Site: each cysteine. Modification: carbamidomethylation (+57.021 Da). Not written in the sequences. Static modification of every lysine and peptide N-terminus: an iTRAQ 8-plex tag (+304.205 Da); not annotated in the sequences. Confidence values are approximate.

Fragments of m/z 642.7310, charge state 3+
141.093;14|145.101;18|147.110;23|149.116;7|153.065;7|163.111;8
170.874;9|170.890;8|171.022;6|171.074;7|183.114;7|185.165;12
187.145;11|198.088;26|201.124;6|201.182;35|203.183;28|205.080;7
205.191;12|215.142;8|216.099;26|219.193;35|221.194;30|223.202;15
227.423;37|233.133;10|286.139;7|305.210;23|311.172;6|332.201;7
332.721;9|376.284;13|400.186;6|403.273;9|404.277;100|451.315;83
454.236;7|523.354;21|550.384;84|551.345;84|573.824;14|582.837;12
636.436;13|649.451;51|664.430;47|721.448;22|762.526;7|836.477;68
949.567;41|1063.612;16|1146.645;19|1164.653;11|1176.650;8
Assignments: {"int(NT-H2O)": 198.088, "int(NT)": 216.099, "int(IGN[Deamidated])": 286.139, "intact tag": 305.210, "a1": 376.284, "b1": 404.277, "y1": 451.315, "a2": 523.354, "y2": 550.384, "b2": 551.345, "a3": 636.436, "y3": 649.451, "b3": 664.430, "b4": 721.448, "y4": 762.526, "b5": 836.477, "b6": 949.567, "b7": 1063.612, "b8-H2O": 1146.645, "b8": 1164.653}
Peptide matches: {"VFIGN[Deamidated]LNTLVVK": "99%"}
Backbone bonds with an ion: 11 of 11
Order not shown by the fragments: none

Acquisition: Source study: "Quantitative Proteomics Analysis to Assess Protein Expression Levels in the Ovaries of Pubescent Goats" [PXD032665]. The biological material was derived from Capra hircus. The sample: strain: Anhui white goat; material: ovary; itraq mix: prepubertal and pubertal ovaries. The protease used was trypsin. Which instrument? Q Exactive HF.